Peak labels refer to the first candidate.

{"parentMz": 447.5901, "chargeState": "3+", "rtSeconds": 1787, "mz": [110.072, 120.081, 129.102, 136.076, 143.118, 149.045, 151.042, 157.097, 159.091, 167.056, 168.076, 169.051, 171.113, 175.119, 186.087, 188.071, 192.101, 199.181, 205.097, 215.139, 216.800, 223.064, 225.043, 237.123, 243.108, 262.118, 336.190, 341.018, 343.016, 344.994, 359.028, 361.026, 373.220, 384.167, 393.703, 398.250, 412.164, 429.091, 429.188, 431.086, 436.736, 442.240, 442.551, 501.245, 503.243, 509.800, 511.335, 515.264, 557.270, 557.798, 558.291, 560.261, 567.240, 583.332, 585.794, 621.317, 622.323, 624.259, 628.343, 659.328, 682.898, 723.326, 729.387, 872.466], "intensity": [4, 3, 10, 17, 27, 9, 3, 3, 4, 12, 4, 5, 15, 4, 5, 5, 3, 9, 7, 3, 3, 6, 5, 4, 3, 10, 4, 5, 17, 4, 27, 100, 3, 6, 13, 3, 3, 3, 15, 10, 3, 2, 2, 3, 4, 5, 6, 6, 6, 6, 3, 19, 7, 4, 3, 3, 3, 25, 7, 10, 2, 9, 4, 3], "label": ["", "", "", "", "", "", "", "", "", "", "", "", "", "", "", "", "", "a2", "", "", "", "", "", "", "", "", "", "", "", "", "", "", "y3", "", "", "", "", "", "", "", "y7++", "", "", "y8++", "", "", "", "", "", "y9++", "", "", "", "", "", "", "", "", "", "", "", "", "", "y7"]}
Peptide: LIIENQEKPRT, high, 90%
Precursor error: +1.9 ppm
Bond coverage: 4 of 10
From protein: LYR motif-containing protein 4 (Lyrm4, Q8K215)
Position in protein: 81-91
Species: Mus musculus

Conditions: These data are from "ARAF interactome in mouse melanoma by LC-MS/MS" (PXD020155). The analysed material came from Mus musculus. Digestion protease: trypsin. Instrument used: Q Exactive HF-X. Fragmentation used: HCD.